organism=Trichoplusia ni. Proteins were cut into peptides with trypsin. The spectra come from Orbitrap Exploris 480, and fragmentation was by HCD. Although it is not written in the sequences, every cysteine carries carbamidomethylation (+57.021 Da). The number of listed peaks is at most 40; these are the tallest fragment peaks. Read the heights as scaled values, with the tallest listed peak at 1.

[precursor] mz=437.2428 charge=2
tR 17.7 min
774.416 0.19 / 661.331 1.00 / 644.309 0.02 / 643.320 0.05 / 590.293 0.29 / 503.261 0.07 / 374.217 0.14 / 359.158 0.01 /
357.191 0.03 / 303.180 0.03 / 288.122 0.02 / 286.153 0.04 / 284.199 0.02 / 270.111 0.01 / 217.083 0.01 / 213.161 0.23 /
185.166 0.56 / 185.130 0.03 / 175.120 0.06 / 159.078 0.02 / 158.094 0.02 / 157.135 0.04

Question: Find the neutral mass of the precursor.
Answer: From (m/z − 1.00728) × 2 we get 872.471 Da.

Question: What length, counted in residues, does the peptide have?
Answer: 9 residues long.

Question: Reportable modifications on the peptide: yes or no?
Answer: No, there is none to report.

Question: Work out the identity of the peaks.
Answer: {"661.331": "y7", "185.166": "a2", "590.293": "y6", "213.161": "b2", "774.416": "y8", "374.217": "y4", "503.261": "y5", "175.120": "y1", "643.320": "y7-18", "157.135": "internal-LA-28", "286.153": "y3-17", "303.180": "y3", "357.191": "y4-17", "185.130": "internal-LA", "644.309": "y7-17", "284.199": "b3", "158.094": "y1-17", "288.122": "internal-ASE", "159.078": "internal-AS", "217.083": "internal-SE", "270.111": "internal-ASE-18", "359.158": "internal-ASEA"}

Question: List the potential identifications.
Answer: VLASEAGAR, 0.99

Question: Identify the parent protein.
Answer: Coatomer subunit alpha (LOC113495443, A0A7E5VNQ1), residues 581 to 589.